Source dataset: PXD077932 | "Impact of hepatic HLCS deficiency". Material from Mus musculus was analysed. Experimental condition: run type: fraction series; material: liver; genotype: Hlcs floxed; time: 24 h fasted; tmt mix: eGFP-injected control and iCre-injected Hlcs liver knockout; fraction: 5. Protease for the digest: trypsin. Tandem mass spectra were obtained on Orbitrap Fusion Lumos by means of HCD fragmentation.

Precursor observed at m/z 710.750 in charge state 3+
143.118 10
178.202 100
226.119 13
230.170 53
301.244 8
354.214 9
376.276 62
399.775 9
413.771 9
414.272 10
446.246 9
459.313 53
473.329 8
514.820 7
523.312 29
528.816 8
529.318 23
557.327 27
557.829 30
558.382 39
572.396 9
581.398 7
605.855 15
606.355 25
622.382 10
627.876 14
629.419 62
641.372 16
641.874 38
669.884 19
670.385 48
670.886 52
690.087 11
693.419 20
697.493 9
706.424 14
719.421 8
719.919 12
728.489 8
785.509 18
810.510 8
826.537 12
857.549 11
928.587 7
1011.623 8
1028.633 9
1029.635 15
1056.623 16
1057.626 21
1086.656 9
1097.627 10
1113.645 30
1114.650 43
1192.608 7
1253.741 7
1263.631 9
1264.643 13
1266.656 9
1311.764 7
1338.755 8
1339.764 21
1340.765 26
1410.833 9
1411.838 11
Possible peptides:
#1 [TMT6plex]-RVLVETEGPAGVAVM[Oxidation]K[TMT6plex]: 99%
Formula: C88[13C]8H166N22[15N]2O27S
Monoisotopic mass: 2129.2284 Da
Bond coverage: 11 of 15
From protein: Enoyl-CoA delta isomerase 1, mitochondrial (Eci1, P42125)
Protein positions: 33-48
Protein's organism: Mus musculus
Observed mass: 2129.228 Da
Stretches of unproven order: R1-V4, T6-E7
What each peak is:
- 226.119: internal GPA
- 230.170: whole tag
- 376.276: y(1)
- 413.771: b(5)++
- 459.313: y(2)-CH4SO
- 523.312: y(2)
- 528.816: b(7)++
- 557.327: b(8)++
- 557.829: b(8)++ 13C
- 558.382: y(3)-CH4SO
- 581.398: b(3)-NH3
- 605.855: b(9)++
- 622.382: y(3)
- 629.419: y(4)-CH4SO
- 641.372: b(10)++
- 669.884: b(11)++
- 693.419: y(4)
- 697.493: b(4)
- 719.421: b(12)++
- 719.919: b(12)++ 13C
- 728.489: y(5)-CH4SO
- 785.509: y(6)-CH4SO
- 826.537: b(5)
- 1028.633: a(7)
- 1056.623: b(7)
- 1057.626: b(7) 13C
- 1113.645: b(8)
- 1338.755: b(11)